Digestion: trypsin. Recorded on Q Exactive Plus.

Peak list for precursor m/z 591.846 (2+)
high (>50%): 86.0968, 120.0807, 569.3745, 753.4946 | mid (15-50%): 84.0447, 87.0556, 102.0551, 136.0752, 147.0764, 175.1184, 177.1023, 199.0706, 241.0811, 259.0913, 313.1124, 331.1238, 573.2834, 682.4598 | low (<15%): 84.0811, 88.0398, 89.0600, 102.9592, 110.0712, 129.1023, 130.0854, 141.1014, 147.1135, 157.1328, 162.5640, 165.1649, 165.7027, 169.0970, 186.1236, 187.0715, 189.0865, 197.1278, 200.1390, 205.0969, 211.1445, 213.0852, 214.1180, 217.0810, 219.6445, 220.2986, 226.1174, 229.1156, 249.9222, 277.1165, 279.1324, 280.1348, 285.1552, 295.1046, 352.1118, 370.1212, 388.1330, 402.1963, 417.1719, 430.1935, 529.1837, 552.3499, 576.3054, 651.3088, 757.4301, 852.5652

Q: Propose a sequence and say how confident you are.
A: DTNVALPLALR (99%)

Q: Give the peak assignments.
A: {"86.0968": "immonium L/I", "87.0556": "immonium N", "88.0398": "a1", "175.1184": "y1", "186.1236": "internal NV-CO", "189.0865": "a2", "199.0706": "b2-H2O", "211.1445": "internal LP", "214.1180": "internal NV", "217.0810": "b2", "285.1552": "internal NVA", "313.1124": "b3-H2O", "331.1238": "b3", "402.1963": "a4", "430.1935": "b4", "552.3499": "y5-NH3", "569.3745": "y5", "682.4598": "y6", "753.4946": "y7", "852.5652": "y8"}

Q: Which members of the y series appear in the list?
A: y1, y5, y6, y7 and y8.